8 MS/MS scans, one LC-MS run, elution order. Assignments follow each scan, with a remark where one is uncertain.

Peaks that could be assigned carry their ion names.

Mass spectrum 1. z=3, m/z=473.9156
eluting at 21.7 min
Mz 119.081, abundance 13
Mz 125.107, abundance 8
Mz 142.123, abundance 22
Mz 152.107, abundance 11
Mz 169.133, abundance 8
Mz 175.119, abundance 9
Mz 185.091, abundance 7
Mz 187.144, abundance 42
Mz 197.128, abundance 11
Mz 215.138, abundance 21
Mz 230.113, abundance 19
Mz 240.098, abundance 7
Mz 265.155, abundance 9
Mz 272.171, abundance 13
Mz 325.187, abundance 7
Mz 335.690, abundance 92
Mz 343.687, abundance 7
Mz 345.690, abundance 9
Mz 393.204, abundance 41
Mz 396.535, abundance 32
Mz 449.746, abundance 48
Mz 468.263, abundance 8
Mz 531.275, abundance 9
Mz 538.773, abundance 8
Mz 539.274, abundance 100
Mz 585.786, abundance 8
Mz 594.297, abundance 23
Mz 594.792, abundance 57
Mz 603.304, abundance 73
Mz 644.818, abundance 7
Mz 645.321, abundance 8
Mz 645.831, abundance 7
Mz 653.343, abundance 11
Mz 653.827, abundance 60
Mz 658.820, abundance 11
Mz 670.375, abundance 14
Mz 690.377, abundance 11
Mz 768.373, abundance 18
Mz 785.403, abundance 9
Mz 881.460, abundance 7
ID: none found

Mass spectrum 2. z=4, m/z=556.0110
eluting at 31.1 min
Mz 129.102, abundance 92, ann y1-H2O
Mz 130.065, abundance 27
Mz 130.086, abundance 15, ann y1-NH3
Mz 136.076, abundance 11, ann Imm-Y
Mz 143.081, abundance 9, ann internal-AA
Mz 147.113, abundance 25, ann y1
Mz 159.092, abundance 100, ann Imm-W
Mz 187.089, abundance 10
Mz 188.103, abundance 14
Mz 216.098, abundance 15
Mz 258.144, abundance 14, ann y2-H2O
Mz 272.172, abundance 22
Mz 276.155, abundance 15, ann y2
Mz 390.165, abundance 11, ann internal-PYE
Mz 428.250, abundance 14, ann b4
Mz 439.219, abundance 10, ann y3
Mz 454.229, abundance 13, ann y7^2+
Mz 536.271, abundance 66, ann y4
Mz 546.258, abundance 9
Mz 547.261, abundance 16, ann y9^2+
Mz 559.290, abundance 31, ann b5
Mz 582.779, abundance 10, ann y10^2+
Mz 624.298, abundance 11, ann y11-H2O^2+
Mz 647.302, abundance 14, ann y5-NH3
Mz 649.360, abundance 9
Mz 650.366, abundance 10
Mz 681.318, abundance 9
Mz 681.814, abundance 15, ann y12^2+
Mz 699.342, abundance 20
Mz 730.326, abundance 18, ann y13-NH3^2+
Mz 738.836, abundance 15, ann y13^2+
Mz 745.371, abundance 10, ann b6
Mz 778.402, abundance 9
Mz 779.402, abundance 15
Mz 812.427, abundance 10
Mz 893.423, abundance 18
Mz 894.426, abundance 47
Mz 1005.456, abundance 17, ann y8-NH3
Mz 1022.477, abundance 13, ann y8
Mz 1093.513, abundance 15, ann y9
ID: KLGEMWNN(-nh3)TAADDKQPYEK
Chance of being right: 0.65
Close rivals: KLGEMWN(-nh3)NTAADDKQPYEK - 0.10; other - 0.25

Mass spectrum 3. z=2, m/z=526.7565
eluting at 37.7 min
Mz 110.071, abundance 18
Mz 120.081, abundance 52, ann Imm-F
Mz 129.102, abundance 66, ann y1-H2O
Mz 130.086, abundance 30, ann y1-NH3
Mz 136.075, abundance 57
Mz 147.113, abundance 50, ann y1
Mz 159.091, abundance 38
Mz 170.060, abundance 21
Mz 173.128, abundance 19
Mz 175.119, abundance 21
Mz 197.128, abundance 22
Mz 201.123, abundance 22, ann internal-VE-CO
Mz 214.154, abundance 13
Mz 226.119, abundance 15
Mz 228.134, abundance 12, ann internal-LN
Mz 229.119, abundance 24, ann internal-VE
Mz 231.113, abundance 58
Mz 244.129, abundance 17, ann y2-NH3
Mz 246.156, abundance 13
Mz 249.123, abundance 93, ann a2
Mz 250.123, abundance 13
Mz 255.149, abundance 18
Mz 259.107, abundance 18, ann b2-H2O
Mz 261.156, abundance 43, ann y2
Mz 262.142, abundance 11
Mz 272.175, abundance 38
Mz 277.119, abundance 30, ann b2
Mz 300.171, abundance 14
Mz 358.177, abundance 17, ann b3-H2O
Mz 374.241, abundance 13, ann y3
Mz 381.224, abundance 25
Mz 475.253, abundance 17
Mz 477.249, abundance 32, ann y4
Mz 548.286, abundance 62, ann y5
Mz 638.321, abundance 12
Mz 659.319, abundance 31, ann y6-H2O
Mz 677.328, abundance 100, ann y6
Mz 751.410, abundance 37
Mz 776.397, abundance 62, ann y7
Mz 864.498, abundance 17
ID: EFVEACLNK
Chance of being right: 0.99
Intensity explained: 61%
Cleavages seen: 7 of 8

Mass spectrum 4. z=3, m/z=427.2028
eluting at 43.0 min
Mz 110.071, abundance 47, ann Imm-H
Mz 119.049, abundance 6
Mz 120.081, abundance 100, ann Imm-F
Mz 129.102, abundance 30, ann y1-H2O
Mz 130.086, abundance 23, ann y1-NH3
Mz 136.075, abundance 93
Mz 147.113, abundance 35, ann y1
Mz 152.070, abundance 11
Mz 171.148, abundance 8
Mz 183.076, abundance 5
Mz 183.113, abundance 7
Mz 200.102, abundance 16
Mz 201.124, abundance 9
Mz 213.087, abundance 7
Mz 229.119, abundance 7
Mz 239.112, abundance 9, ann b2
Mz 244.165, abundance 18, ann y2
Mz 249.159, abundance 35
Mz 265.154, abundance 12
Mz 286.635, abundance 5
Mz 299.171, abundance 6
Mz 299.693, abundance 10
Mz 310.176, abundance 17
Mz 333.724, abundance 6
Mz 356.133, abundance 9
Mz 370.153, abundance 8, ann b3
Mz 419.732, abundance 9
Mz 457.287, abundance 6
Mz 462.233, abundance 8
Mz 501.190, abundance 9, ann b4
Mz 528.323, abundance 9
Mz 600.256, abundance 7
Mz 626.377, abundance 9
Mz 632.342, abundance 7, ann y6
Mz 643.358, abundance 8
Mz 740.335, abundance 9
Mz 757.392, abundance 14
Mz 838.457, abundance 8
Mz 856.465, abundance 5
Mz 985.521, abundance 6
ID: HTMMFSAT(-h2o)FPK
Chance of being right: 0.55
Close rivals: HTMMFS(-h2o)ATFPK - 0.30; other - 0.15

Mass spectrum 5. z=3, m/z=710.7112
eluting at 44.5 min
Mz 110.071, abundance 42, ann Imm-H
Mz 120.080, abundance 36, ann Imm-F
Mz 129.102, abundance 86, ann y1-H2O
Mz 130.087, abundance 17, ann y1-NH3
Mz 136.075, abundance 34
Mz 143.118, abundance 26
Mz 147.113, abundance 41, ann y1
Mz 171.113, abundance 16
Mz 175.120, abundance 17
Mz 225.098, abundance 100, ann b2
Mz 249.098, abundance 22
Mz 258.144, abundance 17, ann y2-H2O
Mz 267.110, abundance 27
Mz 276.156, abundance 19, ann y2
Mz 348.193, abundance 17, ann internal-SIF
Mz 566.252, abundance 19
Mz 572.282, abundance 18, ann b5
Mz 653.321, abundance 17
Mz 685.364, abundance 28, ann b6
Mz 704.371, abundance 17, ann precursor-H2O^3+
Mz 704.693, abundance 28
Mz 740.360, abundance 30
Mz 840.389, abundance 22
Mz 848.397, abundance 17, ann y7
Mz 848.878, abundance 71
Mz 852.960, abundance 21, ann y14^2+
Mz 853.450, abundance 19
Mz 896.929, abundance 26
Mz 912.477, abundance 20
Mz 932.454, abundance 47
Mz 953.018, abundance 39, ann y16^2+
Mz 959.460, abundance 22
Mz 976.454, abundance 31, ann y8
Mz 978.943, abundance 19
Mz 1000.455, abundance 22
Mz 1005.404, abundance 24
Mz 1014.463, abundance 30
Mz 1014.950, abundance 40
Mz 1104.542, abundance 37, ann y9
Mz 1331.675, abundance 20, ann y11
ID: SHSIFLINIKQENVETEK with an M+1 precursor
Chance of being right: 0.99
Intensity explained: 50%
Cleavages seen: 10 of 17

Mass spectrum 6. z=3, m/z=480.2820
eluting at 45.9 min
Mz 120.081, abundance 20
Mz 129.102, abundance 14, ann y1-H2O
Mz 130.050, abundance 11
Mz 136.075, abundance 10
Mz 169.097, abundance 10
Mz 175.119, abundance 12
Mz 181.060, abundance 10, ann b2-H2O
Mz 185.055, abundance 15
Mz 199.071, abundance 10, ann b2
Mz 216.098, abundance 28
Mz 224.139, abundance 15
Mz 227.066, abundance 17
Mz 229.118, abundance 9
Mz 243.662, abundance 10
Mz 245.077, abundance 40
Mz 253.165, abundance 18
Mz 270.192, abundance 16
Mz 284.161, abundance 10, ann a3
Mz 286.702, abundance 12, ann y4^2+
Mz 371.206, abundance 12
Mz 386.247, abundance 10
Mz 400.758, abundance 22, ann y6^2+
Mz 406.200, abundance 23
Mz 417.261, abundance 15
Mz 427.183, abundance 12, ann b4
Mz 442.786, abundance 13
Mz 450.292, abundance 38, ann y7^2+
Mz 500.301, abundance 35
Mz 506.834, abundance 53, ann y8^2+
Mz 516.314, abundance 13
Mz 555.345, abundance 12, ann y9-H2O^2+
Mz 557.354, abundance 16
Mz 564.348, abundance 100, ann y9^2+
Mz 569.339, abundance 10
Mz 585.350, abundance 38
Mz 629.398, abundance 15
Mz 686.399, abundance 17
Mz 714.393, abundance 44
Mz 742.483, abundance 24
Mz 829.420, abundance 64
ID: ES(-h2o)IDLVLDRIRK
Chance of being right: 0.60
Close rivals: E(-h2o)SIDLVLDRIRK - 0.30

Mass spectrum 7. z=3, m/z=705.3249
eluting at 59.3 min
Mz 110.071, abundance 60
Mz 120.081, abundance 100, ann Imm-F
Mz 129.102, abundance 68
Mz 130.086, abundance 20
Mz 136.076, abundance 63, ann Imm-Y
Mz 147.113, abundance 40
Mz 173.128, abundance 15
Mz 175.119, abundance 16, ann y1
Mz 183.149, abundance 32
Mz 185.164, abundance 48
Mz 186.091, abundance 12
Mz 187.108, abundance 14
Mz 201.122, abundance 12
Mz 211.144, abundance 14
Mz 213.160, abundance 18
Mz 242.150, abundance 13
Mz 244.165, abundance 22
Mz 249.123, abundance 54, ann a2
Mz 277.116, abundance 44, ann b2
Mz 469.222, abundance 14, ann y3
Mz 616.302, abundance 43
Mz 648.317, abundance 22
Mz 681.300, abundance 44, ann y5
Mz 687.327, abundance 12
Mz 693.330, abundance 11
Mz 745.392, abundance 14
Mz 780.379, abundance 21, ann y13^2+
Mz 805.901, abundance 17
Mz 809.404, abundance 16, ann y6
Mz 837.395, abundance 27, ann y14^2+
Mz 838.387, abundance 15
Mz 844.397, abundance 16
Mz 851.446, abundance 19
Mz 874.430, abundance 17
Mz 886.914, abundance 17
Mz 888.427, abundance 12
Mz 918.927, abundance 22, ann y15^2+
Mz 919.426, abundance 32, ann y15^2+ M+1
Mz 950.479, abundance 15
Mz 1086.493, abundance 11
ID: FEYNGSC(cam)GYLLKPDFM(ox)R with an M+1 precursor
Chance of being right: 0.90
Intensity explained: 42%
Cleavages seen: 7 of 16

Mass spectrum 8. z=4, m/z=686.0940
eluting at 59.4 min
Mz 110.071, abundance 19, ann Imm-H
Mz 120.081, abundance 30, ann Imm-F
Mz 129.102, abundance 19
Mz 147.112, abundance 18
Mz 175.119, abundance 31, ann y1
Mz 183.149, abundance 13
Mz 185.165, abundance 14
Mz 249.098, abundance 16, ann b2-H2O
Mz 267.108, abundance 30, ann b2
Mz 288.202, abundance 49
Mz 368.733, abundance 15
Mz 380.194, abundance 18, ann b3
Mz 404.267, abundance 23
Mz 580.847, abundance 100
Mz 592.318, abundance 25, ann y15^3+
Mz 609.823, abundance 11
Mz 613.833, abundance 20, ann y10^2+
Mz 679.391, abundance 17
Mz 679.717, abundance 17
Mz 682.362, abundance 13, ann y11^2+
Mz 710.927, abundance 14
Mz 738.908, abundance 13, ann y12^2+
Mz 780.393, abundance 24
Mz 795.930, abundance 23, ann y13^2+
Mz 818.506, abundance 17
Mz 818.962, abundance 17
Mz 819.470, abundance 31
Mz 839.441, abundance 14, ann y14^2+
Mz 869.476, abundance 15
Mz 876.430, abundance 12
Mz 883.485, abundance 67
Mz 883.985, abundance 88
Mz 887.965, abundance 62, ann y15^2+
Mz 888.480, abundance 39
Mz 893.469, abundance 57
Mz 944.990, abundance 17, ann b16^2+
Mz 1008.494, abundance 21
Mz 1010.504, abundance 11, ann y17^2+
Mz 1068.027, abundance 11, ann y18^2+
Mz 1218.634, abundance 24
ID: Q(deam)HILNDMNPSNLHLFISAYNSRR
Chance of being right: 0.95
Intensity explained: 33%
Cleavages seen: 12 of 22

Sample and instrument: The study's record names Homo sapiens and Mus musculus. Conditions of this sample: strain: C57BL/6; material: cerebellum; genotype: wild type; extract: whole tissue lysate (8 M urea); method: Orbitrap Exploris 480. The digest was prepared with trypsin. Ions fragmented via HCD.